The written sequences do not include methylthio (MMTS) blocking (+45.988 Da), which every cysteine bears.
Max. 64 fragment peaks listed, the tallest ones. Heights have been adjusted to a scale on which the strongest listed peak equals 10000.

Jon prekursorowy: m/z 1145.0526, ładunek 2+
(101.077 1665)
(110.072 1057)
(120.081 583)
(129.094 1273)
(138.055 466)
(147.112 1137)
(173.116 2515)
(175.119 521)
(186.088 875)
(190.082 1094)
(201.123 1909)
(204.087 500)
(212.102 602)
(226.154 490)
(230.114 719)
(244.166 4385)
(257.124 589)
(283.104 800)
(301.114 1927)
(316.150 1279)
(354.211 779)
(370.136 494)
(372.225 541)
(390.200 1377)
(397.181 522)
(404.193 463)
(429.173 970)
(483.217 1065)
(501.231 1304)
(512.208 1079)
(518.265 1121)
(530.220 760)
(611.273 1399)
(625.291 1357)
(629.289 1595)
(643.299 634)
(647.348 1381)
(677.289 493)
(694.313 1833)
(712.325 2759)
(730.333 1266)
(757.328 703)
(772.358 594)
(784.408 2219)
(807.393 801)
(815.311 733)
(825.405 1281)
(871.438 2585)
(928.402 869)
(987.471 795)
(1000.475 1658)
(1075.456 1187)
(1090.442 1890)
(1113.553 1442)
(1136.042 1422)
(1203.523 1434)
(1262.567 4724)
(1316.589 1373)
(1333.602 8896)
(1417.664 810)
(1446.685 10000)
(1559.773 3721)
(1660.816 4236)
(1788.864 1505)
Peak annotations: 1446.685 y12+, 1333.602 y11+, 1262.567 y10+, 244.166 y2+, 1660.816 y14+, 1559.773 y13+, 712.325 b7-H2O+, 871.438 y7+, 784.408 y6+, 301.114 int(DGQ), 201.123 b2+, 1000.475 y8+, 629.289 b6+, 1788.864 y15+, 1113.553 y9+, 1136.042 parent-H2O++, 611.273 b6-H2O+, 647.348 y5+, 1316.589 y11-NH3+, 501.231 b5+, 825.405 b8-H2O+, 316.150 b3+, 730.333 b7+, 147.112 y1+, 483.217 b5-H2O+, 110.072 immonium H, 429.173 int(DGQQ), 186.088 int(GQ), 987.471 y17++, 354.211 y3-H2O+, 230.114 int(QT), 212.102 int(QT-H2O), 257.124 int(QQ), 120.081 immonium F, 372.225 y3+, 226.154 y2-H2O+, 404.193 int(QFQ)
Best hit: SIDGQQTIIACIESHQFQPK, probability 0.99
Calculated monoisotopic mass: 2288.0929 Da | Error: -1.0 ppm | Share of listed intensity explained: 73% | Cleavages seen: 16 of 19 | Measured neutral mass: 2288.091 Da | Order not shown by the fragments: S1-I2, G4-Q5, Q16-F17

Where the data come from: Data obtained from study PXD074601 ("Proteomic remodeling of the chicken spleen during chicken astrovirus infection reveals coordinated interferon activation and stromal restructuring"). The specimen is from Gallus gallus. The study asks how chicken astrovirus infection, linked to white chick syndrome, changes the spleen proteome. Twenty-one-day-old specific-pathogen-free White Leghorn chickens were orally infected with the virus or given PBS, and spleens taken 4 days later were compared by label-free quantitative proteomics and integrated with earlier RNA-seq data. The sample: strain: specific-pathogen-free White Leghorn; material: spleen; time: 4 days post-infection. Digestion protease: trypsin. Mass spectrometer: Q Exactive.